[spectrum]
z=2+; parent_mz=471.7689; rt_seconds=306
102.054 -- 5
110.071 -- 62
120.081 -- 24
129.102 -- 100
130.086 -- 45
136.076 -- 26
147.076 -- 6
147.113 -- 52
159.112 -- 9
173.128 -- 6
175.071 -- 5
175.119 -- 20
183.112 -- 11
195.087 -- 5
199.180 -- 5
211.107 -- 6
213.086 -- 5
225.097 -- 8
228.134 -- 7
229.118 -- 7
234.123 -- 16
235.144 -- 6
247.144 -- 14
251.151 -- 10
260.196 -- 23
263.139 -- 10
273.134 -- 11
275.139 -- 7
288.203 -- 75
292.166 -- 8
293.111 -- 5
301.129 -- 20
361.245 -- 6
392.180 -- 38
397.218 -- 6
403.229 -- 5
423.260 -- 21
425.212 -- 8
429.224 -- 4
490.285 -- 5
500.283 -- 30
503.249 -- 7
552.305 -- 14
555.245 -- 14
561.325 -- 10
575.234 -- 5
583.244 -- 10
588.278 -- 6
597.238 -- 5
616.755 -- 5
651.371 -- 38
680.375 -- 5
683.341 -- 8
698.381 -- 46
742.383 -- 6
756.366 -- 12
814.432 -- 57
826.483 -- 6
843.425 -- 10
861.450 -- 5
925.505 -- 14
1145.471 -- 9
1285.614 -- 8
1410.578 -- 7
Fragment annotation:
147.113  y(1) +K
260.196  y(2) +L
423.260  y(3) +Y
552.305  y(4) +E
651.371  y(5) +V
814.432  y(6) +Y
292.166  b(2) +KY
683.341  b(5) +VEY
129.102  y(1)-H2O
130.086  y(1)-NH3
275.139  b(2)-NH3
503.249  b(4)-NH3
392.180  int YVE
555.245  int YVEY
102.054  immonium E
136.076  immonium Y
Peptide: KYVEYLK 0.99
Chemical formula: C46H71N9O12
Calculated mass: 941.5222 Da
Matched intensity: 44%
Bond coverage: 6 of 6
Precursor neutral mass: 941.523 Da
Order taken from the database: none

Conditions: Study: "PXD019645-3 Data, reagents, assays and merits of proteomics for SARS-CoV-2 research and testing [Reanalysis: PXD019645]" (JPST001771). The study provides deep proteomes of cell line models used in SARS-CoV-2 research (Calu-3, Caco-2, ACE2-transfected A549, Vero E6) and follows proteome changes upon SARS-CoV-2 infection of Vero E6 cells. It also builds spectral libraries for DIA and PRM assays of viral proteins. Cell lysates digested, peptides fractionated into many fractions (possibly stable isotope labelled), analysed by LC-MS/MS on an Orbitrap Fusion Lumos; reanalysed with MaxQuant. Sample details: material: cells. Peptides were generated by digestion with trypsin. The instrument was Orbitrap Fusion Lumos.